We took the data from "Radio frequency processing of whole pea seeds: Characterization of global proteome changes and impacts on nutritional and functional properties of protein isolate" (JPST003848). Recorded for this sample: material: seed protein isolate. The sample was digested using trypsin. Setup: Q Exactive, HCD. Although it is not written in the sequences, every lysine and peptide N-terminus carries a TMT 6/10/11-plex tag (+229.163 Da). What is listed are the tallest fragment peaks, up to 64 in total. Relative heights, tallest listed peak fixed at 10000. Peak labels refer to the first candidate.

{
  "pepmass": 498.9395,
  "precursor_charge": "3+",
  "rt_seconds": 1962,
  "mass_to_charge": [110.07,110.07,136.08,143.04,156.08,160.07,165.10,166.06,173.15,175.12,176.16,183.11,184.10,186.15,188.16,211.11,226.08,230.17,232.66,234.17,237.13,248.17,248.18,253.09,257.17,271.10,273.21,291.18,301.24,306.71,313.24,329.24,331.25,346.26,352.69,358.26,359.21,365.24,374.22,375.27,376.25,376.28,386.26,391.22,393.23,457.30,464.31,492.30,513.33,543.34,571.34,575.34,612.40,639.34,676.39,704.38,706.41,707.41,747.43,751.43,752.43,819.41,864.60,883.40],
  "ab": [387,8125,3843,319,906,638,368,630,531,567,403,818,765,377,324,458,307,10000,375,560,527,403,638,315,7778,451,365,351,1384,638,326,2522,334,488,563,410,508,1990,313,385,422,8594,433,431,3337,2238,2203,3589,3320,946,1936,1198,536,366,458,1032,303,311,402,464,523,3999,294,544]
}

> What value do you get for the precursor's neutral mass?
Taking the proton mass 1.00728 off the m/z and then multiplying by 3 gives 1493.797 Da.

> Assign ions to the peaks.
y1 +K (376.28), y2 +H (513.33), y2++ (257.17), y3 +V (612.40), y3++ (306.71), b1 +Y (393.23), b2 +V (492.30), b3 +M[Oxidation] (639.34), b5 +ED (883.40), y1-H2O (358.26), b3-CH4SO (575.34), b4-CH4SO (704.38), b5-CH4SO (819.41), a1 (365.24), a2 (464.31), internal VH (237.13), Imm-H (110.07), Imm-Y (136.08), intact tag (230.17)

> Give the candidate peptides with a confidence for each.
#1 YVM[Oxidation]EDVHK, probability 0.99

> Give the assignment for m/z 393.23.
The peak at m/z 393.23 is b1: the first residue (Y), charge 1+.

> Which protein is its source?
dihydroxy-acid dehydratase (KIW84_014941, A0A9D5BNY2, Pisum sativum), residues 382 to 389.

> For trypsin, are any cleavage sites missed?
None.

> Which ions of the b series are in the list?
b1, b2, b3 and b5.